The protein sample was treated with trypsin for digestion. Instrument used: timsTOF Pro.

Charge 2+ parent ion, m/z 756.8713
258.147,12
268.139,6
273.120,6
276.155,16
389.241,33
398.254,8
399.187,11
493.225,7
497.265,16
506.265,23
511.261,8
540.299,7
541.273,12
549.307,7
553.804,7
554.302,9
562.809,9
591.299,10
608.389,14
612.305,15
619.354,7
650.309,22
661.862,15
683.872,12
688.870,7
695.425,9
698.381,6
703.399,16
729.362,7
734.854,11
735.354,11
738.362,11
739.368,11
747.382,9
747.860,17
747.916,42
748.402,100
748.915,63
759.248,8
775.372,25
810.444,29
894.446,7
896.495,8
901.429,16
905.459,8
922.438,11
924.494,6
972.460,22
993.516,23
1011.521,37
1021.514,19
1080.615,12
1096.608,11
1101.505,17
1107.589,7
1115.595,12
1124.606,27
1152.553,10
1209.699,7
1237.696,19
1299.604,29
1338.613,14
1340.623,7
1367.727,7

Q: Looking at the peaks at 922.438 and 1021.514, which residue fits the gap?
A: The gap equals 99.076 and corresponds to valine (V), which has a residue mass of 99.068.

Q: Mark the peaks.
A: {"y(5)": 591.30, "y(6)": 738.36, "y(7)": 901.43, "y(8)": 972.46, "y(9)": 1101.51, "y(11)": 1299.60, "y(11)(2+)": 650.31, "b(5)": 541.27, "b(6)": 612.31, "b(7)": 775.37, "b(8)": 922.44, "b(9)": 1021.51, "b(9)(2+)": 511.26, "b(10)": 1152.55, "b(12)": 1338.61, "y(2)-NH3": 273.12, "a(7)": 747.38, "a(8)": 894.45, "a(9)": 993.52, "precursor-H2O(2+)": 747.86, "int(PTEA)": 399.19}

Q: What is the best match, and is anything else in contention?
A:
1. GRPTEAYFVMADR, probability 99%
Likely interfering peptide: QRIPLSDNSIIEK [z=2] - y(2) 276.16, y(3) 389.24, b(3) 398.25, b(5) 608.39, b(6) 695.43, y(6) 703.40, b(7) 810.44, y(8) 905.46, b(8) 924.49, b(9) 1011.52, y(10) 1115.60, b(10) 1124.61, b(11) 1237.70